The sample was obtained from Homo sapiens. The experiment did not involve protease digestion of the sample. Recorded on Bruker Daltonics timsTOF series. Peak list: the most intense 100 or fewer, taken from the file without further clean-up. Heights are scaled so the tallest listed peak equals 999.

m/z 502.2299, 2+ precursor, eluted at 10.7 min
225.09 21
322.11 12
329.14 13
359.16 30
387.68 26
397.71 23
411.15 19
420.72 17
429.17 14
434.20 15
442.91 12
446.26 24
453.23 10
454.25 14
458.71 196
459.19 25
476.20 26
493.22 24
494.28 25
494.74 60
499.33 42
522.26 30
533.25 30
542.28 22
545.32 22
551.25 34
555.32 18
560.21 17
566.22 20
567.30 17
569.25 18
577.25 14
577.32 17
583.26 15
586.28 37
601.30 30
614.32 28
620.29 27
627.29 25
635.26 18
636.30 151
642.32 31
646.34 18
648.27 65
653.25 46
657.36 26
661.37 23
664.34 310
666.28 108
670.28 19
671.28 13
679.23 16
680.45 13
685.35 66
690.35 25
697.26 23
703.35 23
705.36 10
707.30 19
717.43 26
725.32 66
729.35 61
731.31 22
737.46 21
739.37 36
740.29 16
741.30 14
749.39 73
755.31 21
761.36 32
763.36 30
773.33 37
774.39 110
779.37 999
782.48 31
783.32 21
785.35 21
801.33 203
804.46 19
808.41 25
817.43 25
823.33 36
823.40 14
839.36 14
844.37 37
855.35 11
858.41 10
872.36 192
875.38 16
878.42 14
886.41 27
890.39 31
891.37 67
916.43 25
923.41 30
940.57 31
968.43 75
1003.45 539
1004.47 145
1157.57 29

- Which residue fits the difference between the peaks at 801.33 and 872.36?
  Gap 71.03: alanine (A), residue mass 71.04.

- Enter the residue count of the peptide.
  It contains 9 residues.

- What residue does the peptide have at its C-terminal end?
  Leucine or isoleucine, symbol L/I.

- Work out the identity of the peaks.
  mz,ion
225.09,b2
322.11,b3-H2O
359.16,int DSR
458.71,y8^2+
493.22,precursor-H2O^2+
566.22,b5-NH3
577.32,y5
583.26,b5
646.34,y6-H2O
653.25,b6-NH3
664.34,y6
670.28,b6
671.28,b6 isotope
761.36,y7-H2O
773.33,a7
779.37,y7
783.32,b7-H2O
801.33,b7
844.37,a8
855.35,b8-NH3
872.36,b8
916.43,y8
1003.45,precursor
1004.47,precursor isotope

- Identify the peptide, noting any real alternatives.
  SHDSRSMAL
Confidence: high, 99%

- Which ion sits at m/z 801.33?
  The peak at m/z 801.33 is assigned to b7, which represents the first 7 residues (SHDSRSM), charge 1+.

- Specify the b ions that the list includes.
  b2, b5, b6, b7 and b8.